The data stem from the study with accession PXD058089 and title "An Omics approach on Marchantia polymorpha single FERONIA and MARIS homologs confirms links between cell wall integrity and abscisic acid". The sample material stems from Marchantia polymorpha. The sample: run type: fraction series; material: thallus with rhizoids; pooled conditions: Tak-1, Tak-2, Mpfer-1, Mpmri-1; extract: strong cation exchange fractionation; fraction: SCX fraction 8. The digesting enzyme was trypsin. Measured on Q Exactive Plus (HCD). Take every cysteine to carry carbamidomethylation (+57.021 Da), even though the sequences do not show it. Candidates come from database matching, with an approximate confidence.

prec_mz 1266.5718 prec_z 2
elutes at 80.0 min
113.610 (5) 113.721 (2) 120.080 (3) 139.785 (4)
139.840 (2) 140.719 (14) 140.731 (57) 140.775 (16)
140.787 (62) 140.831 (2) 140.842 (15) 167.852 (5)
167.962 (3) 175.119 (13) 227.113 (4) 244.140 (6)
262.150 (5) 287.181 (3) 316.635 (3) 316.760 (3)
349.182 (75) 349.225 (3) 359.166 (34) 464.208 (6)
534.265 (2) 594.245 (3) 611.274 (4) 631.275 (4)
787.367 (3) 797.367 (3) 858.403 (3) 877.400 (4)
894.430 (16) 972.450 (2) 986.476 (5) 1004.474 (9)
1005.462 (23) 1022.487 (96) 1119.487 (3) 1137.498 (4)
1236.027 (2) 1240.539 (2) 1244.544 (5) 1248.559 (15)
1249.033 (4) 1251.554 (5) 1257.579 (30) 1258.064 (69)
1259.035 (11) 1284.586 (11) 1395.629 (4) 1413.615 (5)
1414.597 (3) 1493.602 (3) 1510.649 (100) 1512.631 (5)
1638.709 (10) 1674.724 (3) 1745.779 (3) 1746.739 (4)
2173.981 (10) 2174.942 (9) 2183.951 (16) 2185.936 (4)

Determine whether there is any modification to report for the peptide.
No modifications to list.

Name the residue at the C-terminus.
Arginine [R].

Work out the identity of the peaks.
  120.080 imm. F
  175.119 y1
  227.113 b2-NH3
  244.140 b2
  262.150 y2
  349.182 y3
  359.166 b3
  464.208 y4
  594.245 y5-NH3
  611.274 y5
  631.275 b6
  787.367 b8
  797.367 y7
  858.403 b9
  877.400 y8-NH3
  894.430 y8
  972.450 b10
  1004.474 y9-H2O
  1005.462 y9-NH3
  1022.487 y9
  1137.498 y10
  1248.559 b12
  1257.579 precursor-H2O^2+
  1258.064 precursor-NH3^2+
  1284.586 y11
  1395.629 b13
  1413.615 y12
  1510.649 b14
  1638.709 b15
  1674.724 y14
  1745.779 y15
  2173.981 y20
  2183.951 b20

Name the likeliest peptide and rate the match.
SRDGTNGVANFEFDQPSVFDSSR (confidence 0.99)

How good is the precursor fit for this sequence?
Referenced to the computed m/z of 1266.5729, the error is -0.9 ppm.

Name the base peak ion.
That's b14 at m/z 1510.649, in other words the first 14 residues (SRDGTNGVANFEFD), charge 1+.

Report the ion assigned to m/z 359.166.
The m/z 359.166 peak is b3, meaning the first 3 residues (SRD), charge 1+.